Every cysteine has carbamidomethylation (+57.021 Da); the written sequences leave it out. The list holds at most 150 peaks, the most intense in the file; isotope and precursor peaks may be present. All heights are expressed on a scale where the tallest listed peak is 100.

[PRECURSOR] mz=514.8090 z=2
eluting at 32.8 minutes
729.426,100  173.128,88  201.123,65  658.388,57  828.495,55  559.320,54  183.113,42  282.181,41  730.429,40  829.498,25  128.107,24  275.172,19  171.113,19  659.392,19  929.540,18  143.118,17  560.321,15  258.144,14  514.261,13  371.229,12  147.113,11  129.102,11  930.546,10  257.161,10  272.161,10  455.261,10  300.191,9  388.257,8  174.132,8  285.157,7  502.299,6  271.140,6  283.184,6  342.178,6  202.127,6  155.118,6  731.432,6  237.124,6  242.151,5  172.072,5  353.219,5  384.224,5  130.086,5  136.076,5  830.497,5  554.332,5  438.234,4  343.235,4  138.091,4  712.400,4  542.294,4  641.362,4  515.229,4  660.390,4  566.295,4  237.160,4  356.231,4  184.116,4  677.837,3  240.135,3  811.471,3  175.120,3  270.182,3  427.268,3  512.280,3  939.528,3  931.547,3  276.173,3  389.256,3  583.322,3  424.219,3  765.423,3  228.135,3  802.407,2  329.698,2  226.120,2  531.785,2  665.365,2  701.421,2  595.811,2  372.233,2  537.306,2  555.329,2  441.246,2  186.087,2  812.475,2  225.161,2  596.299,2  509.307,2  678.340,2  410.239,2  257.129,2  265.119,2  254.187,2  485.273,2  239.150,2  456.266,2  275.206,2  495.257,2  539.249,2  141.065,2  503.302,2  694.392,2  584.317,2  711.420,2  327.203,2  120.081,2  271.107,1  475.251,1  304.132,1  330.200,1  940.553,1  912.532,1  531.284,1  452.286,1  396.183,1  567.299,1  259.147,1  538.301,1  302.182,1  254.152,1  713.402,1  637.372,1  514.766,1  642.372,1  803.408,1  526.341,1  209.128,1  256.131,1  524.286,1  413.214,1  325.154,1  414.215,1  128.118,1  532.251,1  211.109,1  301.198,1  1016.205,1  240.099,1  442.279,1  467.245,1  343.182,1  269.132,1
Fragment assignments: 129.10 = y1-H2O, 130.09 = y1-NH3, 143.12 = int(VA-CO), 147.11 = y1, 171.11 = int(VA), 172.07 = int(GN), 173.13 = a2, 174.13 = a2 iso1, 183.11 = b2-H2O, 184.12 = b2-H2O iso1, 201.12 = b2, 202.13 = b2 iso1, 228.14 = int(NI), 242.15 = int(IQ), 254.15 = int(TVA-H2O), 257.16 = y2-H2O, 258.14 = y2-NH3, 259.15 = y2-NH3 iso1, 270.18 = int(VAV), 271.14 = int(VGN), 272.16 = int(TVA), 275.17 = y2, 276.17 = y2 iso1, 282.18 = b3-H2O, 283.18 = b3-H2O iso1, 285.16 = int(GNI), 300.19 = b3, 327.20 = int(VAVG), 329.70 = y6++, 330.20 = y6++ iso1, 342.18 = int(AVGN), 343.18 = int(AVGN) iso1, 343.24 = a4, 353.22 = b4-H2O, 371.23 = b4, 372.23 = b4 iso1, 384.22 = int(VGNI), 388.26 = y3, 413.21 = int(GNIQ), 452.29 = b5-H2O, 485.27 = y4-NH3, 502.30 = y4, 503.30 = y4 iso1, 509.31 = b6-H2O, 542.29 = y5-NH3, 559.32 = y5, 560.32 = y5 iso1, 641.36 = b7, 642.37 = b7 iso1, 658.39 = y6, 659.39 = y6 iso1, 660.39 = y6 iso2, 712.40 = y7-NH3, 713.40 = y7-NH3 iso1, 729.43 = y7, 730.43 = y7 iso1, 731.43 = y7 iso2, 811.47 = y8-NH3, 812.48 = y8-NH3 iso1, 828.50 = y8, 829.50 = y8 iso1, 830.50 = y8 iso2, 929.54 = y9, 930.55 = y9 iso1, 931.55 = y9 iso2
Best hit: VTVAVGNIQK (firm, 99%)
PTMs: none
Monoisotopic mass: 1027.6026 Da
Precursor error: +0.8 ppm
Backbone bonds with an ion: 9 of 9
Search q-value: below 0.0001
From protein: EGF-like domain-containing protein (LOC127374539, A0A8C4H5Z3)
Position in protein: 355-364
Protein's organism: Dicentrarchus labrax
Neutral mass: 1027.603 Da

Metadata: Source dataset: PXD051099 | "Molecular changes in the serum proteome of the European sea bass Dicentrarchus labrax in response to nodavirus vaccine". Taxon: Dicentrarchus labrax. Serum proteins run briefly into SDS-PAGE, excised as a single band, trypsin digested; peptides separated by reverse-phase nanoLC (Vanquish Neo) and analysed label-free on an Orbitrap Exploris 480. Conditions of this sample: material: blood serum. Digestion protease: trypsin. What were the spectra measured on? Orbitrap Exploris 480.